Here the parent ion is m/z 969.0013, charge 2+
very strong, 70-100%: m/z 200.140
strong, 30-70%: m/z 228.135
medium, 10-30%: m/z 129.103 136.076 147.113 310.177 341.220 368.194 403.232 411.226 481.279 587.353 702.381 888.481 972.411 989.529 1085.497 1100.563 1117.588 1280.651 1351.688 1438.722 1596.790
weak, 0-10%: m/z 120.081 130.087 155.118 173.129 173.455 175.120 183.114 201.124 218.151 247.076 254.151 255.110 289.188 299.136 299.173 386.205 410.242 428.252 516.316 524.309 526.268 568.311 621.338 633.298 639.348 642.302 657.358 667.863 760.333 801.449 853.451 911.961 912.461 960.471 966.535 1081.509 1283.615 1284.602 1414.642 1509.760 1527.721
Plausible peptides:
1. NIISASAYQTSVDALNAAK (near certain)
PTMs: none | Formula: C83H137N23O30 | Matched intensity: 73% | Cleavages seen: 17 of 18 | Precursor neutral mass: 1935.988 Da | Order not shown by the fragments: N1-I2
Assignments: 200.140 a2; 228.135 b2; 341.220 b3; 1280.651 y12; 989.529 y10; 136.076 imm. Y; 888.481 y9; 147.113 y1; 411.226 b4-NH3; 1438.722 y14; 702.381 y7; 1117.588 y11; 403.232 y4; 587.353 y6; 129.103 y1-H2O; 1351.688 y13; 481.279 b5-H2O; 1596.790 y16; 1100.563 y11-NH3; 516.316 y5; 130.087 y1-NH3; 201.124 y2-NH3; 410.242 b4-H2O; 428.252 b4; 289.188 y3; 1509.760 y15; 386.205 y4-NH3; 218.151 y2; 801.449 y8; 639.348 b7-H2O; 657.358 b7; 568.311 b6-H2O; 299.173 int ALN

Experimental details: Conditions of this sample: organism: mouse cecal microbiota; treatment: 100% U-13C glucose labelling; medium: deoxygenated M9 medium with 0.3 g/L sodium thioglycolate; setting: anaerobic incubation. Peptides were generated by digestion with trypsin. Instrument used: Orbitrap Fusion Lumos. Fragmentation used: HCD.